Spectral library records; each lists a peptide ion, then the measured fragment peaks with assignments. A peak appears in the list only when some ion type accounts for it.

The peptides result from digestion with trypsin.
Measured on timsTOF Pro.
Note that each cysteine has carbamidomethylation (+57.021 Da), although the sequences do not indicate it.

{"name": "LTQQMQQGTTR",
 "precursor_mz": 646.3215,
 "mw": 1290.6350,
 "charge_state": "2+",
 "MZ": [434.231, 471.255, 530.253, 530.744, 539.256, 562.286, 581.263, 589.782, 602.294, 637.312, 690.345, 821.385, 949.437, 1077.494],
 "y": [26, 21, 31, 34, 29, 29, 25, 15, 16, 50, 100, 85, 94, 34],
 "label": ["y4+", "b4+", "y9-H2O++", "y9-NH3++", "y9++", "y5+", "y10-NH3++", "y10++", "b5+", "parent-H2O++", "y6+", "y7+", "y8+", "y9+"]}
Certainty: 0.99

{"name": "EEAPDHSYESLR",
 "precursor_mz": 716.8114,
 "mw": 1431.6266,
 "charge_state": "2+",
 "MZ": [312.116, 375.231, 446.215, 552.252, 587.767, 652.292, 661.249, 667.334, 707.806, 754.368, 891.421, 1006.449, 1103.490],
 "y": [17, 12, 24, 67, 69, 13, 27, 20, 100, 49, 27, 17, 25],
 "label": ["b3-H2O+", "y3+", "y7++", "y9++", "y10++", "y11++", "b6-H2O+", "y5+", "parent-H2O++", "y6+", "y7+", "y8+", "y9+"]}
Certainty: 0.99